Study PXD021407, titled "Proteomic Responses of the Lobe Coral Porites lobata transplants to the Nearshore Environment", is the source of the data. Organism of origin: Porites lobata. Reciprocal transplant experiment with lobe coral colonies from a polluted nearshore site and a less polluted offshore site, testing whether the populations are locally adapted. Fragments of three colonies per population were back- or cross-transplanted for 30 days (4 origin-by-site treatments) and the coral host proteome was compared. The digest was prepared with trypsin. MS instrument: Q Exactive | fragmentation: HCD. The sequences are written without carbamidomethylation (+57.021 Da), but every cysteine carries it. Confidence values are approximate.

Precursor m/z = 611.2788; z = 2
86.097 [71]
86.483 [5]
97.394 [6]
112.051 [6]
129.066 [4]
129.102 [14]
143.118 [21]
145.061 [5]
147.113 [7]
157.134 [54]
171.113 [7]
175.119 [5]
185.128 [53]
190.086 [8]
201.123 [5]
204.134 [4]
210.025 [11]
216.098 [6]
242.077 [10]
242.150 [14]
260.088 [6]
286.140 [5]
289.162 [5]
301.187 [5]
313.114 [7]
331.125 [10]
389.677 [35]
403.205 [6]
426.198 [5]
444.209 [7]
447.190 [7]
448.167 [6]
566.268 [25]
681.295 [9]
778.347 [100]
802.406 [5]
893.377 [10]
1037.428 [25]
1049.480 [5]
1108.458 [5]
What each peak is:
| m/z | ion |
|---|---|
| 175.119 | y1 +R |
| 289.162 | y2 +N |
| 403.205 | y3 +N |
| 566.268 | y4 +Y |
| 681.295 | y5 +D |
| 778.347 | y6 +P |
| 389.677 | y6(2+) |
| 893.377 | y7 +D |
| 447.190 | y7(2+) |
| 1037.428 | y9 +GS |
| 1108.458 | y10 +A |
| 185.128 | b2 +LA |
| 242.150 | b3 +G |
| 444.209 | b5 +SD |
| 426.198 | b5-H2O |
| 157.134 | a2 |
| 129.066 | AG internal |
| 145.061 | GS internal |
| 216.098 | AGS internal |
| 242.077 | GSD-H2O internal |
| 260.088 | GSD internal |
| 331.125 | AGSD internal |
| 86.097 | imm L/I |
Putative IDs:
- LAGSDPDYNNR (confidence 70%)
- IAGSDPDYNNR (confidence 25%)
Leucine and isoleucine cannot be told apart here.